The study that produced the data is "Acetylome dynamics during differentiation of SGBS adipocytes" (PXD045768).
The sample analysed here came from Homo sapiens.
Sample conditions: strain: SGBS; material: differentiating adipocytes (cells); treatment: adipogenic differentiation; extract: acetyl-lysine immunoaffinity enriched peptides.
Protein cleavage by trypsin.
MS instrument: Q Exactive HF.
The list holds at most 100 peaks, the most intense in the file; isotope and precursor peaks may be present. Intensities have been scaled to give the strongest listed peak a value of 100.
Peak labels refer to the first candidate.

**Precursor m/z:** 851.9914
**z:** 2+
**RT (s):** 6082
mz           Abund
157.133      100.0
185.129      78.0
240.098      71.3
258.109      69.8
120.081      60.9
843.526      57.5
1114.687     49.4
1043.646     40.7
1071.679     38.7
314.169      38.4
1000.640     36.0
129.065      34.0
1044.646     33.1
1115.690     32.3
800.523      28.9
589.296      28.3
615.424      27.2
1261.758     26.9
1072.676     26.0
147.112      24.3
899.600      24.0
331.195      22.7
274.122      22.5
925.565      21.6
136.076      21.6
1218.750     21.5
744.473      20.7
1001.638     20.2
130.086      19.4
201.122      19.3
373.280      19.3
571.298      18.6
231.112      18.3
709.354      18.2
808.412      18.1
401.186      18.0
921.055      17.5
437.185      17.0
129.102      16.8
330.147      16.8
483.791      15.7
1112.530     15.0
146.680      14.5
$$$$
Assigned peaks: 147.11 is y1 +K | 373.28 is y3 +LI | 615.42 is y5 +AK(carb) | 744.47 is y6 +E | 843.53 is y7 +V | 1043.65 is y9 +TV | 1114.69 is y10 +A | 1261.76 is y11 +F | 185.13 is b2 +AL | 314.17 is b3 +E | 589.30 is b5 +QF | 129.10 is y1-H2O | 130.09 is y1-NH3 | 925.57 is y8-NH3 | 571.30 is b5-H2O | 157.13 is a2 | 201.12 is int(TV) | 240.10 is int(EQ-H2O) | 258.11 is int(EQ) | 120.08 is F immonium | 1044.65 is y9 iso1 | 1115.69 is y10 iso1
Candidates:
#1 ALEQFATVVEAK(carb)LIK (90%)
Modifications: carbamylation on K12 | Elemental formula: C78H131N19O23 | Calculated monoisotopic mass: 1701.9665 Da | Precursor error: +1.0 ppm | Order not shown by the fragments: A1-L2, T7-V8, A11-K12